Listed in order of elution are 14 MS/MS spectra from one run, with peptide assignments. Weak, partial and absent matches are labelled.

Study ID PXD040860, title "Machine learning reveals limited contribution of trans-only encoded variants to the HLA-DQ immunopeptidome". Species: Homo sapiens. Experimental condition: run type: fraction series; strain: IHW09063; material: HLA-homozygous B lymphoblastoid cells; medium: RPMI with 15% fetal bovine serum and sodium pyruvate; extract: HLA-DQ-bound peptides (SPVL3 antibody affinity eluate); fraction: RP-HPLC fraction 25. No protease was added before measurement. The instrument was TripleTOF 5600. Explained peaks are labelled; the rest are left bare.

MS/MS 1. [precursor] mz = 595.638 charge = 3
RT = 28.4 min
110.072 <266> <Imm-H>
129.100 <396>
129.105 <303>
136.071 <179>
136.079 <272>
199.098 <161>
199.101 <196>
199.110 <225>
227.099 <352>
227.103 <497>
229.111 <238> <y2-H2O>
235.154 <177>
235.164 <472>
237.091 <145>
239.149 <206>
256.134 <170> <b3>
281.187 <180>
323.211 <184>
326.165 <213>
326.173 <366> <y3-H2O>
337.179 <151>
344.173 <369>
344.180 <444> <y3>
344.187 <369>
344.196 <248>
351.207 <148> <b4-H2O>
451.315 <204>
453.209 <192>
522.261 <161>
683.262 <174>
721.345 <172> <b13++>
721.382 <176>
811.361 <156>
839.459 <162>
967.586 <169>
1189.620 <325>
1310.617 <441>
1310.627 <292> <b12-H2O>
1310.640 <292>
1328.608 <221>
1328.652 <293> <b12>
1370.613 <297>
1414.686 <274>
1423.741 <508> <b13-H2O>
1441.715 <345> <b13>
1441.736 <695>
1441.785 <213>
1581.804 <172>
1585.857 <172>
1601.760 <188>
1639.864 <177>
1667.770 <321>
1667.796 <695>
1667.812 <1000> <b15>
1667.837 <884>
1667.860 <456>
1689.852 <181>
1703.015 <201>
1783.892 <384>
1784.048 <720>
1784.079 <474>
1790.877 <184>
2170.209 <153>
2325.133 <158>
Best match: APSIMKSLM[Oxidation]DHTIPEV
Confidence: 65%
Close rivals: APSIM[Oxidation]KSLMDHTIPEV - 25%

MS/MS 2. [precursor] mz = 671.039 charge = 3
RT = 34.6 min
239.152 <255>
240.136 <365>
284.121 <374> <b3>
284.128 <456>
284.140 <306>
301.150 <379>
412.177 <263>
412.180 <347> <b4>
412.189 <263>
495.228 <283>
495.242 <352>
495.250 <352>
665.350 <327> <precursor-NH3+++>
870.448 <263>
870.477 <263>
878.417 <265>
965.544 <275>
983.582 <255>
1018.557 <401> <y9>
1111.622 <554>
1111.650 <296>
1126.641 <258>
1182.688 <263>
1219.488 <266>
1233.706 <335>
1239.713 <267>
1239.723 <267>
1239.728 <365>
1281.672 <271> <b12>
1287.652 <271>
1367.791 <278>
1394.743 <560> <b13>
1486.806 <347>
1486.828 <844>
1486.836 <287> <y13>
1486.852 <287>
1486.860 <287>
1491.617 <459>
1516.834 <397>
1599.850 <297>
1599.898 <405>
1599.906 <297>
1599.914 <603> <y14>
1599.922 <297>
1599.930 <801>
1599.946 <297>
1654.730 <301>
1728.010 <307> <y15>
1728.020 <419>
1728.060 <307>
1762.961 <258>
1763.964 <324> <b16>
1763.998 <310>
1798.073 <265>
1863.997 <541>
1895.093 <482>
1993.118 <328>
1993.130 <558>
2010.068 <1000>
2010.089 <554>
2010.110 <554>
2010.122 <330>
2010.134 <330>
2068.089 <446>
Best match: DPAQLAQRISSNIQKITQ
Confidence: 90%
Close rivals: nothing close
Modified residues: none | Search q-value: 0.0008

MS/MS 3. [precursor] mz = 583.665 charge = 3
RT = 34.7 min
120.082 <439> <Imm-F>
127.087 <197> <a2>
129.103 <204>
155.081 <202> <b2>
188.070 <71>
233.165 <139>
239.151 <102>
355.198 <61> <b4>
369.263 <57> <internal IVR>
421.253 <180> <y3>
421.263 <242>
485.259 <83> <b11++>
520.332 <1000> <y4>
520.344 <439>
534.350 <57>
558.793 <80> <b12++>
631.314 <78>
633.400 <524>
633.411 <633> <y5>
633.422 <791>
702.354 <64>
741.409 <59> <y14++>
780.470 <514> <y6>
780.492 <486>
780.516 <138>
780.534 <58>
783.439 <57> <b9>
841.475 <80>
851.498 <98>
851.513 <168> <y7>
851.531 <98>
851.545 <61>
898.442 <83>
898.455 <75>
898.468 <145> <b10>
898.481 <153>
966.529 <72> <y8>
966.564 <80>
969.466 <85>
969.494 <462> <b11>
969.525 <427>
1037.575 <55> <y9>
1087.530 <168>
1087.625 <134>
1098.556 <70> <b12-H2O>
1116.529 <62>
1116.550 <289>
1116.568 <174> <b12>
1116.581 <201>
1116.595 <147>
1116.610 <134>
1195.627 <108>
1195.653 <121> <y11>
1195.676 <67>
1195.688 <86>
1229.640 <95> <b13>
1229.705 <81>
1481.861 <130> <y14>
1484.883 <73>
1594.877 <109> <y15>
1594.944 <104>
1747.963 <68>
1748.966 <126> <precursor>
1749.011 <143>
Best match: GPLSAKGTADAFIVRFV
Confidence: 99%
Close rivals: nothing close
Modified residues: none | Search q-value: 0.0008

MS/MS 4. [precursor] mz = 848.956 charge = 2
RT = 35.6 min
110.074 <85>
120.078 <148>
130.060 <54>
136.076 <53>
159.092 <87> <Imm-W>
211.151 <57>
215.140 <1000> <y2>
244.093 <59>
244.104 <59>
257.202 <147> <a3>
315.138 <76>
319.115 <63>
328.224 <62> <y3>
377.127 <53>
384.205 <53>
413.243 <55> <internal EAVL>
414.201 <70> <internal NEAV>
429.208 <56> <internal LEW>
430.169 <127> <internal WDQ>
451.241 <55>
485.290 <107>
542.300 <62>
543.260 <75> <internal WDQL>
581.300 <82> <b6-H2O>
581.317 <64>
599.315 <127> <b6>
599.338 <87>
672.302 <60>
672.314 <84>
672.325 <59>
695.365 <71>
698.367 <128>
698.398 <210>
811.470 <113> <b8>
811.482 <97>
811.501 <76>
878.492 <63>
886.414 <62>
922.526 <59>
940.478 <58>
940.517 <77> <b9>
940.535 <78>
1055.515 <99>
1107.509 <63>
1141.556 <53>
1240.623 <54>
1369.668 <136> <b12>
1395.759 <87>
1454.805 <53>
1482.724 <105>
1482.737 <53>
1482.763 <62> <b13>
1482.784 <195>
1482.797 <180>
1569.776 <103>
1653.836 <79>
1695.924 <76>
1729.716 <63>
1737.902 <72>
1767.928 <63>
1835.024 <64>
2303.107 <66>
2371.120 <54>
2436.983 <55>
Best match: VGKNEAVLEWDQLPV
Confidence: 90%
Close rivals: nothing close
Modified residues: none | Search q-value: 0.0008

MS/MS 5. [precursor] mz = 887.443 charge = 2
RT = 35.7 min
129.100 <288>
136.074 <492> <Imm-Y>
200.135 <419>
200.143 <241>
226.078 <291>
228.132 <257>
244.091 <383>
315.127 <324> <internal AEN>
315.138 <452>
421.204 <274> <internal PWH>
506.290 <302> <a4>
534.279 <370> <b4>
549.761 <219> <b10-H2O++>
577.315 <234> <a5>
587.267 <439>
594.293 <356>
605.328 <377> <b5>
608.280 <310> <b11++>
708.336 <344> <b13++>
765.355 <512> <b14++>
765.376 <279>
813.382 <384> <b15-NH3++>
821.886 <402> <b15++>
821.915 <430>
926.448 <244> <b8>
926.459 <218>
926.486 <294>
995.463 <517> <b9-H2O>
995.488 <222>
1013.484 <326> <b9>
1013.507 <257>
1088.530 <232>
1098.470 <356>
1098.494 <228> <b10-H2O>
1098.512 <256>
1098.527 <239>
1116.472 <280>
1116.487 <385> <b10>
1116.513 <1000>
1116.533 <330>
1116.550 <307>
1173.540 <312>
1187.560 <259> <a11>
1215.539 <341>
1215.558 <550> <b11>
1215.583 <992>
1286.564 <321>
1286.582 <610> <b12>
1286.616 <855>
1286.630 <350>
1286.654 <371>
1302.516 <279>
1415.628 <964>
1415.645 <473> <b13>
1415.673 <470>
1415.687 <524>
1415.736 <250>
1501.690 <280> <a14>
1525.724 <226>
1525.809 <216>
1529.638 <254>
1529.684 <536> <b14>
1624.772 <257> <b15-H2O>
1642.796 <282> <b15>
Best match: LPWHAGTYSCVAENIL
Confidence: 99%
Close rivals: nothing close
Modified residues: none | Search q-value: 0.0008

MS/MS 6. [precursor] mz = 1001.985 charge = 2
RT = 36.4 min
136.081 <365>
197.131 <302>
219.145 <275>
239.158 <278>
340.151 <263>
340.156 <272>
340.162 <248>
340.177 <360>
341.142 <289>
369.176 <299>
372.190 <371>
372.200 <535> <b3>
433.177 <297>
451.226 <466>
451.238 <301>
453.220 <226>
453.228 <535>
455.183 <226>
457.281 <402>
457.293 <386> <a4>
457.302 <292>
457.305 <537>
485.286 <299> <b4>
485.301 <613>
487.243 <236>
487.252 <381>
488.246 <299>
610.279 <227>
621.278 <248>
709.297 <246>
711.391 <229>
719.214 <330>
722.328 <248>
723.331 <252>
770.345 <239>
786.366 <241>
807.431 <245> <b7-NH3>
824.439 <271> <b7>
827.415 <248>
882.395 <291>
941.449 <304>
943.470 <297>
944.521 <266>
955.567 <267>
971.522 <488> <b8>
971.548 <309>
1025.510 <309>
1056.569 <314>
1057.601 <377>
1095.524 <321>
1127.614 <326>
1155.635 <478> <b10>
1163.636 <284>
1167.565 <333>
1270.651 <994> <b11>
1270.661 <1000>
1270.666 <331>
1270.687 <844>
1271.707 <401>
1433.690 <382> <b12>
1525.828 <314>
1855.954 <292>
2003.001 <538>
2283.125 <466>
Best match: SRQIPQNFIADYFETSS
Confidence: 90%
Close rivals: nothing close
Modified residues: none | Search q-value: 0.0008

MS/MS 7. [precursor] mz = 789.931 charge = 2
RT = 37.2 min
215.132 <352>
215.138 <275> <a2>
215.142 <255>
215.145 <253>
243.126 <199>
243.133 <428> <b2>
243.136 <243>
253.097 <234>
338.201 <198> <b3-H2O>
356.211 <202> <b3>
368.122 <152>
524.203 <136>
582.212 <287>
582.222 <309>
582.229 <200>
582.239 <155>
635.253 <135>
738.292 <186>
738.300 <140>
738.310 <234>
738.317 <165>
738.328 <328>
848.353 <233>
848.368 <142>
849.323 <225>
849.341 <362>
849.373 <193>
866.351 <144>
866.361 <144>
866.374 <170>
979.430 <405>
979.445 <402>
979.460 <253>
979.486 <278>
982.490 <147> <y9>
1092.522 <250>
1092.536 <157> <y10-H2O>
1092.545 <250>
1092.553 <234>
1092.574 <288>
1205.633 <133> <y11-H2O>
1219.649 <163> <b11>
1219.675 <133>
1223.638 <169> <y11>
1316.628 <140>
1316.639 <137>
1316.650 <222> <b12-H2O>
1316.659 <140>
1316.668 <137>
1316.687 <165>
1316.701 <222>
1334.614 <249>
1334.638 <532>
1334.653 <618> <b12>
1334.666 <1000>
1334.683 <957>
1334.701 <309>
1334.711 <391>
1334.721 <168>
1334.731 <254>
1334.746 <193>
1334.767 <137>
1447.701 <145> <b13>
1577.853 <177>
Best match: ELLLQGVHDDVDII
Confidence: 90%
Close rivals: nothing close
Modified residues: none | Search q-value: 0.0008

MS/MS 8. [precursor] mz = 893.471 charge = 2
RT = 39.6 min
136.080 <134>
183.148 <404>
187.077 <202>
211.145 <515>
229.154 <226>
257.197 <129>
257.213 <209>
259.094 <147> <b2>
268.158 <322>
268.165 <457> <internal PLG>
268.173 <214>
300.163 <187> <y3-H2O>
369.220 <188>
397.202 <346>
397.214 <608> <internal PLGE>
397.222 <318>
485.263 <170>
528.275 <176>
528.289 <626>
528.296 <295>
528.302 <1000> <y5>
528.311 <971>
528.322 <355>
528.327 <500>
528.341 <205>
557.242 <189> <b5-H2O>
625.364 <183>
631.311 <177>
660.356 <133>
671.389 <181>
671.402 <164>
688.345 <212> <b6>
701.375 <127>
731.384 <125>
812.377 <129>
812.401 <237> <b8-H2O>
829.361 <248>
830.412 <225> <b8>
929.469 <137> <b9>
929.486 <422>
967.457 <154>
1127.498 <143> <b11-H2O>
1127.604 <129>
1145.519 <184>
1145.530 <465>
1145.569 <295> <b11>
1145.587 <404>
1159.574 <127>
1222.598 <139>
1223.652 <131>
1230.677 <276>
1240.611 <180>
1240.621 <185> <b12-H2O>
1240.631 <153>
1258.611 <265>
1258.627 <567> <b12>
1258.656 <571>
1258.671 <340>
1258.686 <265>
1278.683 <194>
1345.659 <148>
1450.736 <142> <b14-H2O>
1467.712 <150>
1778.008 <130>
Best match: EEMKGIAAVTDIPLGEI
Confidence: 90%
Close rivals: nothing close
Modified residues: none | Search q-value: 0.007

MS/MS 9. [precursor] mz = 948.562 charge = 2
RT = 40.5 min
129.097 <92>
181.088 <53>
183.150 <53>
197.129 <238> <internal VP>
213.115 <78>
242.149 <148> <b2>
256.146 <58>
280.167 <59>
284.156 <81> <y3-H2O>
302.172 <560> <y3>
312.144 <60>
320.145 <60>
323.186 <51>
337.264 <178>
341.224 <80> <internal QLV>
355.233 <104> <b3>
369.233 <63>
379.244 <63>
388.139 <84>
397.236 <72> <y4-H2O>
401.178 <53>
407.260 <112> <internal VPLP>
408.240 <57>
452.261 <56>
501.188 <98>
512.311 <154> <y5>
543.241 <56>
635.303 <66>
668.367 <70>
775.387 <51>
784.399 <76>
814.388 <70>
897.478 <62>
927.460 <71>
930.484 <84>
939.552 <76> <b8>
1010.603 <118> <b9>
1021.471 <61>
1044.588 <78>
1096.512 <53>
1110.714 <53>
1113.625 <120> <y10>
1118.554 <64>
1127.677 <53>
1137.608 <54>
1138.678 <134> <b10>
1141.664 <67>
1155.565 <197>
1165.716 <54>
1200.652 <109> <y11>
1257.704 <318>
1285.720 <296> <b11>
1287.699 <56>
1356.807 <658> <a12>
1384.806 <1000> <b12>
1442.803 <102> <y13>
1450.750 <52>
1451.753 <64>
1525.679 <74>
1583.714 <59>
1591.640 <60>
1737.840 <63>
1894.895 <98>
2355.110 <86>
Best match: LQLVEISRAQFVPLPVS
Confidence: 99%
Close rivals: nothing close
Modified residues: none | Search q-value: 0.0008

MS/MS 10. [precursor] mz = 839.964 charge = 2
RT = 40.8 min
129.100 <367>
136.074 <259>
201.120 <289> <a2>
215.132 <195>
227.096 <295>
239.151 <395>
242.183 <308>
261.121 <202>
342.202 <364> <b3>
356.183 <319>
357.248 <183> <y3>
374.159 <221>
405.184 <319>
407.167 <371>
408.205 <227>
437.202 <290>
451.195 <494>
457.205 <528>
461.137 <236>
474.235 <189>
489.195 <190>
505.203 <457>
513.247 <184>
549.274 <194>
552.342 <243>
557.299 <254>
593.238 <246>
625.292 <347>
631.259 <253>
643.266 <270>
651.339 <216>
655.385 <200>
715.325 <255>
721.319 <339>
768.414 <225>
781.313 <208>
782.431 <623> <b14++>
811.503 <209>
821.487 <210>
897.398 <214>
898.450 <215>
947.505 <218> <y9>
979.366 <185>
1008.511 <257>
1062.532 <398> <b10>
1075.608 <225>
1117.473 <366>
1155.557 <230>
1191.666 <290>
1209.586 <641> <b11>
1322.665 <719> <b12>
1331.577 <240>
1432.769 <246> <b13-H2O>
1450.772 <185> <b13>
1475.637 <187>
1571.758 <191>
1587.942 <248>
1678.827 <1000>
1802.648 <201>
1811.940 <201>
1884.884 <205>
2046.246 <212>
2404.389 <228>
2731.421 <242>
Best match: DLLFKDSADGFLKIP
Confidence: 99%
Close rivals: nothing close
Modified residues: none | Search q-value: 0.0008

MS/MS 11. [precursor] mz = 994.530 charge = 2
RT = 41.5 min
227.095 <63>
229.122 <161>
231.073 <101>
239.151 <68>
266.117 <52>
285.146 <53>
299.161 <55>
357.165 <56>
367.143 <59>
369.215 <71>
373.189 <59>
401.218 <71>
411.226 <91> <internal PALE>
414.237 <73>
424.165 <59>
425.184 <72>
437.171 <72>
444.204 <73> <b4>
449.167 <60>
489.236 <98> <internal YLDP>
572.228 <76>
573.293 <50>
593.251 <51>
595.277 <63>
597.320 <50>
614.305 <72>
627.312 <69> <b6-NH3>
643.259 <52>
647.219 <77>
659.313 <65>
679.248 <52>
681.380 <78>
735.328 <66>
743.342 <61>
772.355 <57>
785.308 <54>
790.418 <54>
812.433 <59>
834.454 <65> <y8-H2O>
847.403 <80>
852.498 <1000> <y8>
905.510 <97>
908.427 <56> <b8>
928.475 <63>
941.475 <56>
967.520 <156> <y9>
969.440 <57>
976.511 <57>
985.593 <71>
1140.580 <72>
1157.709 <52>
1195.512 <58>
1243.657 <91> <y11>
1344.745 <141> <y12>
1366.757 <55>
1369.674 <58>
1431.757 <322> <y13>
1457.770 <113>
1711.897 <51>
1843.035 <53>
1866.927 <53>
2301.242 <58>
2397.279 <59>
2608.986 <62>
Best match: SDLQLSTYLDPALELGPR
Confidence: 90%
Close rivals: nothing close
Modified residues: none | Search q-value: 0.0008

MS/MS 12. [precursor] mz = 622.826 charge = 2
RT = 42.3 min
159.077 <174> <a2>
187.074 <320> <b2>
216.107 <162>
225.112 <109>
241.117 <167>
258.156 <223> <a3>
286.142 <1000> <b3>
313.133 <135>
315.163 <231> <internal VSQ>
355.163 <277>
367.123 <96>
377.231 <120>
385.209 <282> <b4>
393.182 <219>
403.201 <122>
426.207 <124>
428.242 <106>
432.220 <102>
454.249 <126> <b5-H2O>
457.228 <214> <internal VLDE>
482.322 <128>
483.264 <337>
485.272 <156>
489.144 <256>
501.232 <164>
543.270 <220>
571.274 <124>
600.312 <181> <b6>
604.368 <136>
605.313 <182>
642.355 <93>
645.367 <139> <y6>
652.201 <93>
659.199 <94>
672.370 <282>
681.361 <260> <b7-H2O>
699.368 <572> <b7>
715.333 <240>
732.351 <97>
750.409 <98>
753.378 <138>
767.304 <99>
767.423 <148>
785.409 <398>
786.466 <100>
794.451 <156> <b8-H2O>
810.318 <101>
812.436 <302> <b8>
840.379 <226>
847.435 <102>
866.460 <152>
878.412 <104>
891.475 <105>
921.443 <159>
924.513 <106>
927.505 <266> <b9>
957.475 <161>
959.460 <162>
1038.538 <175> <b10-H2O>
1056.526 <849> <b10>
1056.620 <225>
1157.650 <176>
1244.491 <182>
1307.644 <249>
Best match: DAVVSQVLDELG
Confidence: 99%
Close rivals: nothing close
Modified residues: none | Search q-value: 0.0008

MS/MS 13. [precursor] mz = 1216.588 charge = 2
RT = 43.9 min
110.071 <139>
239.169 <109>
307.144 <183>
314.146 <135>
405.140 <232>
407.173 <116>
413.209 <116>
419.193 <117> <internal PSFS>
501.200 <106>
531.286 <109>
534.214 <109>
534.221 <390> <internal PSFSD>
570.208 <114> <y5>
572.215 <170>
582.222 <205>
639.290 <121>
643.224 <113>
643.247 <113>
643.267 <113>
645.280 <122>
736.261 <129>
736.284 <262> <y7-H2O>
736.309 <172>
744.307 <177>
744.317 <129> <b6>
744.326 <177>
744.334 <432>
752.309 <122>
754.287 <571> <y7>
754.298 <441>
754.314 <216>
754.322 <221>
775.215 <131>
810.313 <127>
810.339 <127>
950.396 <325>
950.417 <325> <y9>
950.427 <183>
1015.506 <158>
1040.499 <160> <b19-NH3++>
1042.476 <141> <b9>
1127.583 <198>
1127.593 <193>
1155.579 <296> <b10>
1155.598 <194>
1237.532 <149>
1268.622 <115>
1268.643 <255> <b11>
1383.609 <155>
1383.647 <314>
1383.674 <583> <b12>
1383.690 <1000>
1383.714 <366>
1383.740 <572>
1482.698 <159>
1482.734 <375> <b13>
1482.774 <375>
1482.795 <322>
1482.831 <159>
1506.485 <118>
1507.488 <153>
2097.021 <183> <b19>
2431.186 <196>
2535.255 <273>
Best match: DIREDDNIAIIDVPVPSFSDSD
Confidence: 90%
Close rivals: nothing close
Modified residues: none | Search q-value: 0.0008

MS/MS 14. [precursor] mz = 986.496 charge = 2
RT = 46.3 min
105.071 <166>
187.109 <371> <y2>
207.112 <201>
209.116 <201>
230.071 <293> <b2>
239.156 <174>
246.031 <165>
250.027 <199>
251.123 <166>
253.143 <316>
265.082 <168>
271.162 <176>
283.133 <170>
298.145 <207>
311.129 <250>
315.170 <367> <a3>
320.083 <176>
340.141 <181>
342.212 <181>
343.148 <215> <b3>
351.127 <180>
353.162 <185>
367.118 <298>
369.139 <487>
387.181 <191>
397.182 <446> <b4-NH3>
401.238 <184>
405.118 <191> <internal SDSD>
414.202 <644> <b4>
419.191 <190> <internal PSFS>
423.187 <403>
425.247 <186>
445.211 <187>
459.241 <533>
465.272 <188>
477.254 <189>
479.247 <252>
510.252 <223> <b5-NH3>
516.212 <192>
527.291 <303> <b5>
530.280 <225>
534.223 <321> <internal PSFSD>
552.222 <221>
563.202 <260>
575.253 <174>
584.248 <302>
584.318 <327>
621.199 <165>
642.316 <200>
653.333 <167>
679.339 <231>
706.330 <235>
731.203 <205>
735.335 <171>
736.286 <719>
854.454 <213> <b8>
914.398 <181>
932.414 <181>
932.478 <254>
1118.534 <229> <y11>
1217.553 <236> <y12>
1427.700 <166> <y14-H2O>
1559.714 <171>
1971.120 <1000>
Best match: DNIAIIDVPVPSFSDSDPA
Confidence: 90%
Close rivals: nothing close
Modified residues: none | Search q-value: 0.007